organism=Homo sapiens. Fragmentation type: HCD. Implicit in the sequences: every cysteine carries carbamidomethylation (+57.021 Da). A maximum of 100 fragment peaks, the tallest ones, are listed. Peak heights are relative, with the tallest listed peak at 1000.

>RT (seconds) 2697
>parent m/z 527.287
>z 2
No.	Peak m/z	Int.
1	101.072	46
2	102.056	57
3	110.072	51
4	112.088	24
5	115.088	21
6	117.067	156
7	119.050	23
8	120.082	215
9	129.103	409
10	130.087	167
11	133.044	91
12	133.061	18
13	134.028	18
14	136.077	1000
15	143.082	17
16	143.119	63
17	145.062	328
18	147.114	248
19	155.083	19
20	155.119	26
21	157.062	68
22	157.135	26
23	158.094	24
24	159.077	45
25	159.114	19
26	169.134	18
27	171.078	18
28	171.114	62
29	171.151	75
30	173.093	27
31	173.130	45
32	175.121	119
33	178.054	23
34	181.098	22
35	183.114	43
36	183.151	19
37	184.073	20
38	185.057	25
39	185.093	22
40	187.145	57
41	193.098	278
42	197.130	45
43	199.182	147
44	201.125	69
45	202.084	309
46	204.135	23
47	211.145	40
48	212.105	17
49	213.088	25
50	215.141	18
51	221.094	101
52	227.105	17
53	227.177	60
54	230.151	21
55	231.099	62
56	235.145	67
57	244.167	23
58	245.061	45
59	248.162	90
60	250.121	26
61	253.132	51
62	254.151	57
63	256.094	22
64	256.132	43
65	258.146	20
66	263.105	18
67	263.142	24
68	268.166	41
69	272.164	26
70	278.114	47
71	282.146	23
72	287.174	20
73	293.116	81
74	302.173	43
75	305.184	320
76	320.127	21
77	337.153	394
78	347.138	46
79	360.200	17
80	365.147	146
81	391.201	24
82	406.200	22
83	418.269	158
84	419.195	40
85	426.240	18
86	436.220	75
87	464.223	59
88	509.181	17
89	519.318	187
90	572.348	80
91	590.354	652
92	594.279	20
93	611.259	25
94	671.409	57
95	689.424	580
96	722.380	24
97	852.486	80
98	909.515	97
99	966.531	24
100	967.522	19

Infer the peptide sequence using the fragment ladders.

A neutral mass of 1052.559 Da follows from the precursor at m/z 527.287 with charge 2+.

y series, C-terminal end first, starting from the mass of water plus a proton (19.018):
y1 147.114: +128.096 = K
y2 248.162: +101.048 = T
y3 305.184: +57.022 = G
y4 418.269: +113.085 = L/I
y5 519.318: +101.049 = T
y6 590.354: +71.036 = A
y7 689.424: +99.070 = V
y8 852.486: +163.062 = Y
y9 909.515: +57.029 = G
y10 966.531: +57.016 = G
Going from the last y ion to the whole peptide (MH+): 87.04 = S

b-ion ladder, read starting at the N-terminus, from a single proton (1.007):
b2 145.062: +144.055 = a gap that could be G + S
b3 202.084: +57.022 = G
b4 365.147: +163.063 = Y

Calculated mass 1052.550 Da; matched peptide SGGYVATIGTK. Telling L from I takes more than these masses.

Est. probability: 99%
Fragment matches:
| m/z | ion |
|---|---|
| 117.067 | a2 |
| 129.103 | y1-H2O |
| 130.087 | y1-NH3 |
| 136.077 | Y immonium |
| 143.119 | internal VA-CO |
| 145.062 | b2 |
| 147.114 | y1 |
| 155.083 | internal AT-H2O |
| 159.077 | internal GT |
| 171.114 | internal VA |
| 173.093 | internal AT |
| 184.073 | b3-H2O |
| 187.145 | internal TI-CO |
| 193.098 | internal GY-CO |
| 197.130 | internal TI-H2O |
| 202.084 | b3 |
| 215.141 | internal TI |
| 221.094 | internal GY |
| 230.151 | y2-H2O |
| 235.145 | internal YV-CO |
| 248.162 | y2 |
| 254.151 | internal VAT-H2O |
| 263.142 | internal YV |
| 272.164 | internal VAT |
| 278.114 | internal GGY |
| 287.174 | y3-H2O |
| 305.184 | y3 |
| 337.153 | a4 |
| 347.138 | b4-H2O |
| 365.147 | b4 |
| 391.201 | internal GYVA |
| 418.269 | y4 |
| 519.318 | y5 |
| 572.348 | y6-H2O |
| 590.354 | y6 |
| 671.409 | y7-H2O |
| 689.424 | y7 |
| 852.486 | y8 |
| 909.515 | y9 |
| 966.531 | y10 |